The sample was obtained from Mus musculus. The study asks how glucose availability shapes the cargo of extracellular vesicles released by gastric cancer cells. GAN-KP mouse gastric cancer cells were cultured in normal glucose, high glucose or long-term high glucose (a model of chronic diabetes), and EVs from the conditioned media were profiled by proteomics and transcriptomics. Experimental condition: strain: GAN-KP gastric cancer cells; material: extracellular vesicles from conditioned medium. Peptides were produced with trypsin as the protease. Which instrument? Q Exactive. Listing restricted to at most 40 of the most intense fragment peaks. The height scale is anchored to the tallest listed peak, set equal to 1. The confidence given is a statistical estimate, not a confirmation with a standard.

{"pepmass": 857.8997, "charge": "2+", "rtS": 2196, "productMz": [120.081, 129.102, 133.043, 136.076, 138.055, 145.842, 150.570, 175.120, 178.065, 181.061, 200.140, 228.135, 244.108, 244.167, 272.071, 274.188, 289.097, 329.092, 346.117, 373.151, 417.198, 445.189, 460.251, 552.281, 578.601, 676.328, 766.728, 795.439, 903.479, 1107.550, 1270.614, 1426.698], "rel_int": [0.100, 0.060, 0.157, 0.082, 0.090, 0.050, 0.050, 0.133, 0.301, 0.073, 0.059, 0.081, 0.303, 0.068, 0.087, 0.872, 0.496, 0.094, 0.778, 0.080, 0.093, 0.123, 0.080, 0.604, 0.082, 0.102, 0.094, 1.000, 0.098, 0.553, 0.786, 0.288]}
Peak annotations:
120.081: immonium F
133.043: a1+
136.076: immonium Y
175.120: y1+
200.140: int QV-CO
228.135: int QV
272.071: b2-NH3+
274.188: y2+
289.097: b2+
329.092: b3-NH3+
346.117: b3+
445.189: b4+
460.251: y4+
676.328: y6+
1107.550: y10+
1270.614: y11+
1426.698: y13+
Best hit: C(cam)QGVYGFQVSEADVR
Confidence: 0.99
PTMs: carbamidomethylation on C1
Calculated monoisotopic mass: 1713.7781 Da
Precursor error: +4.0 ppm
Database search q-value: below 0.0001
Protein match: Mesothelin (Msln, Q61468)
Protein positions: 171-185
Observed mass: 1713.785 Da